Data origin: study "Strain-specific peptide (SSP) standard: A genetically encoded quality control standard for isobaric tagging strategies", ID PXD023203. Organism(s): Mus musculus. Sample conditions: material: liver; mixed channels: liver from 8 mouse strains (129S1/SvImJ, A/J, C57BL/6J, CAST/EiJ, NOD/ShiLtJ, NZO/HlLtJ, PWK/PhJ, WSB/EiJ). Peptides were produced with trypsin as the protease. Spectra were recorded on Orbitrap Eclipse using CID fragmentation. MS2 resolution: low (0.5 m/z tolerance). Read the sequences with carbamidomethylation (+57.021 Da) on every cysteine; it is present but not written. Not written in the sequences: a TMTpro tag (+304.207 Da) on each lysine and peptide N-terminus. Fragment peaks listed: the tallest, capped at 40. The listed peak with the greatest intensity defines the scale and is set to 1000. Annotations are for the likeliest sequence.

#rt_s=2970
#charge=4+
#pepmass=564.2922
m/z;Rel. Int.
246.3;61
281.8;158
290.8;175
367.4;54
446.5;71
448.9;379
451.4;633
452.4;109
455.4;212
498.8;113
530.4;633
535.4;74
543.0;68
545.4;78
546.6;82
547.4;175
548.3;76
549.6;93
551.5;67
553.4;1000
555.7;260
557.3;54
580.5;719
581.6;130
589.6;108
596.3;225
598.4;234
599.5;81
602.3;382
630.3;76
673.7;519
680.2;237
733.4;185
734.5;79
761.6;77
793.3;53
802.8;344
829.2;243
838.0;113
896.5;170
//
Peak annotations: y(1) +K = 451.4, y(2) +E = 580.5, y(2)++ = 290.8, y(6)++ = 455.4, y(7)++ +S = 498.8, y(9)++ +AQ = 598.4, y(10)++ +Y = 680.2, y(11)++ +Y = 761.6, b(4) = 733.4, b(5) +Y = 896.5, b(5)++ = 448.9, b(6)++ +Y = 530.4, b(9)++ +AQS = 673.7, b(12)++ +GNS = 802.8, b(13)++ +A = 838.0, y(9)-H2O++ = 589.6, b(13)-H2O++ = 829.2, y(1) 13C = 452.4, y(2) 13C = 581.6, b(4) 13C = 734.5
Peptide call: EVAEYYAQSGNSAEK
Confidence in the match: very strong, 99%
Other contenders: none
PTMs: only the fixed ones
Error: -0.6 ppm
Intensity explained: 63%
Bond coverage: 8 of 14
Source protein: Acyl-CoA dehydrogenase family member 11 (Acad11, Q80XL6)
Location: 399-413
Species: Mus musculus